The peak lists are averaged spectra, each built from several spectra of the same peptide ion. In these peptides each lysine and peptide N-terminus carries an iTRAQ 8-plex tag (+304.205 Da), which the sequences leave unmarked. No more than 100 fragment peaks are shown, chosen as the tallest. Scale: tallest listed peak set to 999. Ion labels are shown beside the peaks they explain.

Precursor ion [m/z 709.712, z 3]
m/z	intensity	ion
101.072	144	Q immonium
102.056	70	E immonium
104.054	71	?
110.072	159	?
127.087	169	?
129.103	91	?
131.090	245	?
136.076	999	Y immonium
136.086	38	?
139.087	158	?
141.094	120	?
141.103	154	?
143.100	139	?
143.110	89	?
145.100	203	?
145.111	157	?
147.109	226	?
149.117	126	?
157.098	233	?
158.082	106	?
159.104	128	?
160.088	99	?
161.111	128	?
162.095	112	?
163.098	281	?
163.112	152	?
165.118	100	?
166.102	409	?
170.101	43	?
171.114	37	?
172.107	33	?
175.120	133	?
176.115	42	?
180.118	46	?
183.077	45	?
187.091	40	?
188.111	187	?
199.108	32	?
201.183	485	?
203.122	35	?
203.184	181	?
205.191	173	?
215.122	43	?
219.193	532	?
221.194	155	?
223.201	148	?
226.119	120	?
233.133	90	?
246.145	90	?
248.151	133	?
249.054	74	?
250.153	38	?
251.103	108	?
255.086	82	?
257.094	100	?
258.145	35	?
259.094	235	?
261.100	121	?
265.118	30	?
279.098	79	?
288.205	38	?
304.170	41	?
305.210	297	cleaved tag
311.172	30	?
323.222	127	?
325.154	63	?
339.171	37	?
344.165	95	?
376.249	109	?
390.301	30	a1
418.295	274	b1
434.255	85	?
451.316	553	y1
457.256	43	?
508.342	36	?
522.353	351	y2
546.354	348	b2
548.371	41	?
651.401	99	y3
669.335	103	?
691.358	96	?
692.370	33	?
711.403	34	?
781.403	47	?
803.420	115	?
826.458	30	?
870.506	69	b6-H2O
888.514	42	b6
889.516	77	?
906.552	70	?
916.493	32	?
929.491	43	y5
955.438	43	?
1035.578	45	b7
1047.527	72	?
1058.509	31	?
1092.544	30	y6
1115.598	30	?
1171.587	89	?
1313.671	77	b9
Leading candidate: IQPSGTFYDYEAK - 0.99
Modifications: only the fixed ones
Calculated monoisotopic mass: 2126.1145 Da
Protein: D-alanine--D-alanine ligase B (ddlB, P07862)
Location: 203-215

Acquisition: Species sampled: Escherichia coli. The data were collected using HCD fragmentation.